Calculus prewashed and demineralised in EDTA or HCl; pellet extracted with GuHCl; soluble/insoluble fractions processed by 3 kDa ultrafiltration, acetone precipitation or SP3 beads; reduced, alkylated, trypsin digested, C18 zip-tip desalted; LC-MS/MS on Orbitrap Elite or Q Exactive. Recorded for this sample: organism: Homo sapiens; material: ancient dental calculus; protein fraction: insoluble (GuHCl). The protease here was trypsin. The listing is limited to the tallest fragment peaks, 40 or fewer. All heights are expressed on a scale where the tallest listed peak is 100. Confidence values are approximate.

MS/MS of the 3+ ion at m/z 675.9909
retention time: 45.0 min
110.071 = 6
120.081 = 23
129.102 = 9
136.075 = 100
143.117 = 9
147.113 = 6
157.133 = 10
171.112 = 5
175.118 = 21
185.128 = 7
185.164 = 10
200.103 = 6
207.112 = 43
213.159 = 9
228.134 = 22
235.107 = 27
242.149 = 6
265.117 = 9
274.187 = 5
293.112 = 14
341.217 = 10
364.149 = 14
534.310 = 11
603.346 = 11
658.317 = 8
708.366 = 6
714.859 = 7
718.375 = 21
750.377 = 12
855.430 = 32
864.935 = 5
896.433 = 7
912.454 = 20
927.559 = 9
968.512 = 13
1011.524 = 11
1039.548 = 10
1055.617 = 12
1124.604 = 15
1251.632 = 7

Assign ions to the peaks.
| m/z | ion |
|---|---|
| 175.118 | y1 |
| 274.187 | y2 |
| 603.346 | y5 |
| 718.375 | y6 |
| 855.430 | y7 |
| 968.512 | y8 |
| 1039.548 | y9 |
| 658.317 | y11(2+) |
| 714.859 | y12(2+) |
| 750.377 | y13(2+) |
| 896.433 | y15(2+) |
| 235.107 | b2 |
| 1251.632 | y11-CH4SO |
| 207.112 | a2 |
| 157.133 | internal AI-CO |
| 185.128 | internal AI |
| 185.164 | internal IV-CO |
| 213.159 | internal IV |
| 265.117 | internal YE-CO |
| 293.112 | internal YE |
| 364.149 | internal AYE |
| 110.071 | imm. H |
| 136.075 | imm. Y |

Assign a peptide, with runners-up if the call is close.
YAYEAIEM[+15.9949]ALHDSEIVR
Conf.: 0.98
Alternatives: n/a

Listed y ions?
y1, y2, y5, y6, y7, y8, y9, y11, y12, y13 and y15.